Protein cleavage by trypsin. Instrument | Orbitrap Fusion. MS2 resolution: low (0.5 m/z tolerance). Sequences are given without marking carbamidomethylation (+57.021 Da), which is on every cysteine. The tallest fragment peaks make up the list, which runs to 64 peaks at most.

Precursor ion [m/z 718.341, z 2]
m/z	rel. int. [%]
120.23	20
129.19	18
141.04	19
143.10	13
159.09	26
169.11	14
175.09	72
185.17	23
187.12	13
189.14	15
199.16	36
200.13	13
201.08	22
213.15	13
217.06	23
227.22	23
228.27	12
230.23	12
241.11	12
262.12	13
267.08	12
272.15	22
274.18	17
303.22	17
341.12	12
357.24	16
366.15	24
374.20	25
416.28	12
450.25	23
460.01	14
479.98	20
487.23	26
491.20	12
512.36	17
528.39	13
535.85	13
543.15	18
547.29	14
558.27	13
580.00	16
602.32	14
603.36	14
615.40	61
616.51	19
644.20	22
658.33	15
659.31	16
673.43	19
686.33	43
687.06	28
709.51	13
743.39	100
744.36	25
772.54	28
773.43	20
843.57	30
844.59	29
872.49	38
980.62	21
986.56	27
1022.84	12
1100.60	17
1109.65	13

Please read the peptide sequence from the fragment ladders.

The 2+ precursor ion, m/z 718.341, has neutral mass 1434.667 Da.

With water plus a proton (19.018) as the starting point, the y ladder from the C-terminus reads:
y1 175.09: +156.07 = R
y2 303.22: +128.13 = K/Q
y3 374.20: +70.98 = A
y4 487.23: +113.03 = L/I
y5 558.27: +71.04 = A
y6 615.40: +57.13 = G
y7 686.33: +70.93 = A
y8 743.39: +57.06 = G
y9 872.49: +129.10 = E
y10 986.56: +114.07 = N
y11 1100.60: +114.04 = N
Last y ion to MH+: 335.07 = residues left unassigned

Beginning at a proton (1.007), read the b ions from the N-terminus:
b2 189.14: +188.13 = a gap that may be G + M, or S + T (this step gives no order)
b4 450.25: +261.11 = a gap that may be C(+57.02) + T, or F + N, or M(+15.99) + N (this step gives no order)

From b 189.14, y 1100.60 and the neutral mass: 146.94 = F

That gives [gap 188.13]FNNEGAGALA(K/Q)R; these steps do not settle the rest. Read L as L or I.

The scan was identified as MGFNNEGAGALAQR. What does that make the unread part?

MG weighs 188.062, for the gap of 188.13.
Whole peptide: calculated 1434.667 Da, measured 1434.667.

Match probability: 0.99
Fragment annotation: 120.23 -> imm(F); 175.09 -> y1; 189.14 -> b2; 303.22 -> y2; 357.24 -> y3-NH3; 374.20 -> y3; 450.25 -> b4; 487.23 -> y4; 547.29 -> b5-NH3; 558.27 -> y5; 615.40 -> y6; 616.51 -> y6 isotope; 686.33 -> y7; 709.51 -> precursor-H2O++; 743.39 -> y8; 744.36 -> y8 isotope; 872.49 -> y9; 986.56 -> y10; 1100.60 -> y11